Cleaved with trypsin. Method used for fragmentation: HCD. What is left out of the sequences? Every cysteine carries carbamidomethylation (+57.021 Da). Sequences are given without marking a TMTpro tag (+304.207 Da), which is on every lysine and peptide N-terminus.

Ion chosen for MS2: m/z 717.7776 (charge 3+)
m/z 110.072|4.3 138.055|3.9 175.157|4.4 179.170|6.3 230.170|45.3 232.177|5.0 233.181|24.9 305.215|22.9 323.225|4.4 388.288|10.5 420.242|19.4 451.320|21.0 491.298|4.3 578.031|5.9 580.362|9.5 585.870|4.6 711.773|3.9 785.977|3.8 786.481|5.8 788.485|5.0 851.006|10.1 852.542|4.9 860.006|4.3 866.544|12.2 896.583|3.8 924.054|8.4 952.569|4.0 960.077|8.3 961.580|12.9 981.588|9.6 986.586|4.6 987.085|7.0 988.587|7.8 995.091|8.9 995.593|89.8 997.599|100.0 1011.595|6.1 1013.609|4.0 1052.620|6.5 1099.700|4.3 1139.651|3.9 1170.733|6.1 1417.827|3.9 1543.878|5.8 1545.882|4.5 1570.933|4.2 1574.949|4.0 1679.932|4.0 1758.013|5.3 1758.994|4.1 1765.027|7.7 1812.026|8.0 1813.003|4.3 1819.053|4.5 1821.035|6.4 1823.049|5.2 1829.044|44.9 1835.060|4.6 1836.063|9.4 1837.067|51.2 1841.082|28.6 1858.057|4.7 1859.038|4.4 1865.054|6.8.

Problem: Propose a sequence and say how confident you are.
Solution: DKEASKEK
Conf.: very high

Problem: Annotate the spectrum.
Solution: {"cleaved tag": 305.215, "b1": 420.242, "y1": 451.320, "b3^2": 491.298, "y7^3": 578.031, "y2": 580.362, "y5^2": 585.870, "parent-18^3": 711.773, "b6^2": 786.481, "b7^2": 851.006, "b2": 852.542, "y7^2": 866.544, "b3": 981.588, "b4": 1052.620, "y4": 1099.700, "b5": 1139.651, "y5": 1170.733}